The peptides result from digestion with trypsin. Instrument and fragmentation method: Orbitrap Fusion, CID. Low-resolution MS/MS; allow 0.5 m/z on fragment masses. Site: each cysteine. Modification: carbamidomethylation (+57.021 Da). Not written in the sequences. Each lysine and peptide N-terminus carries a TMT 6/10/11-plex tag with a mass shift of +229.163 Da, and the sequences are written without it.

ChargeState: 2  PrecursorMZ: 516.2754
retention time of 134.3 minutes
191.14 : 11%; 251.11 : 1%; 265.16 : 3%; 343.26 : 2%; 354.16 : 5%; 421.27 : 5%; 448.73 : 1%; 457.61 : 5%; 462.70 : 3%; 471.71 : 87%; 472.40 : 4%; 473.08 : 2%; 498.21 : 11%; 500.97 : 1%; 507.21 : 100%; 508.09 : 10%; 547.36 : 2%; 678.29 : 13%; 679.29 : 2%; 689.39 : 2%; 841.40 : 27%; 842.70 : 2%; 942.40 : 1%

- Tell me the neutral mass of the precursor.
  Neutral mass = 2 × (m/z − 1.00728) = 1030.536 Da.

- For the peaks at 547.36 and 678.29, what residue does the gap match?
  The gap equals 130.93 and corresponds to methionine (M), which has a residue mass of 131.04.

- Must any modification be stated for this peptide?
  No, none.

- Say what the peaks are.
  191.14 [y2+], 354.16 [y3+], 689.39 [y6+], 343.26 [b1+], 547.36 [b3+], 678.29 [b4+], 841.40 [b5+], 942.40 [b6+], 472.40 [b2-H2O+], 507.21 [parent-H2O++], 679.29 [b4+ M+1]

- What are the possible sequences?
  IFGMYTA - 0.99

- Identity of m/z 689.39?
  mz=689.39; ion=y6+; description=the last 6 residues (FGMYTA), charge 1+

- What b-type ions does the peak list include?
  b1, b3, b4, b5 and b6.

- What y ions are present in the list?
  y2, y3 and y6.